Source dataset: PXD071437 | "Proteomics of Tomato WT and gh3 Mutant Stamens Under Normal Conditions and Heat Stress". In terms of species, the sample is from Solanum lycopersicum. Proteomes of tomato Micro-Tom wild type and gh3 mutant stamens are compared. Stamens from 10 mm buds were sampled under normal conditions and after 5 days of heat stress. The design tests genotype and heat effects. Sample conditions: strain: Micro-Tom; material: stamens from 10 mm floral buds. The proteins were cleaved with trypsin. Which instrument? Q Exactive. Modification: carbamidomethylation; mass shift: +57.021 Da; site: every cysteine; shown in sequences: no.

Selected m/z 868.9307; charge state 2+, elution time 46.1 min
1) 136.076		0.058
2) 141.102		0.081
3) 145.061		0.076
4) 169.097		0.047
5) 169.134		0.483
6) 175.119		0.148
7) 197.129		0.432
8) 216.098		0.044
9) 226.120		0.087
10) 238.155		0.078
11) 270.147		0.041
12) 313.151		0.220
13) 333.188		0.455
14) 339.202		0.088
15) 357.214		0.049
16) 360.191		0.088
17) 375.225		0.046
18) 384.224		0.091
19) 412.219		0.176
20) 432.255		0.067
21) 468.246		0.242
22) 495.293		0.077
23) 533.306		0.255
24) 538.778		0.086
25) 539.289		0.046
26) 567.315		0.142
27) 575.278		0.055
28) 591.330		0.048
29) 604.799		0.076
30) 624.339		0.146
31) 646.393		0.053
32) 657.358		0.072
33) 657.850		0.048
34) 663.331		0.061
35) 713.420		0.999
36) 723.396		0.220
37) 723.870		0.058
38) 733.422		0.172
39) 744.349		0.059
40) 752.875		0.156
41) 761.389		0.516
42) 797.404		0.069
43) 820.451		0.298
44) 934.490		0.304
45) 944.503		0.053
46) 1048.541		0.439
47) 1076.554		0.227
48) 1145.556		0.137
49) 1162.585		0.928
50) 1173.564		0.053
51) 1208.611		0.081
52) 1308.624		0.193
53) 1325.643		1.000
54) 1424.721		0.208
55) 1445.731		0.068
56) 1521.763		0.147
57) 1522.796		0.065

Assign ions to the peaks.
175.119 -> y1 +R; 333.188 -> y3 +GT; 432.255 -> y4 +V; 533.306 -> y5 +T; 646.393 -> y6 +L; 733.422 -> y7 +S; 820.451 -> y8 +S; 934.490 -> y9 +N; 1048.541 -> y10 +N; 1162.585 -> y11 +N; 1325.643 -> y12 +Y; 663.331 -> y12++; 1424.721 -> y13 +V; 1521.763 -> y14 +P; 761.389 -> y14++; 145.061 -> b2 +SG; 216.098 -> b3 +A; 313.151 -> b4 +P; 412.219 -> b5 +V; 575.278 -> b6 +Y; 1145.556 -> y11-NH3; 1308.624 -> y12-NH3; 752.875 -> y14-NH3++; 384.224 -> a5; 141.102 -> internal-AP-CO; 169.097 -> internal-AP; 169.134 -> internal-PV-CO; 197.129 -> internal-PV; 226.120 -> internal-GAP; 360.191 -> internal-PVY; 136.076 -> imm Y

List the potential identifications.
SGAPVYNNNSSLTVGTR
Posterior probability: 0.99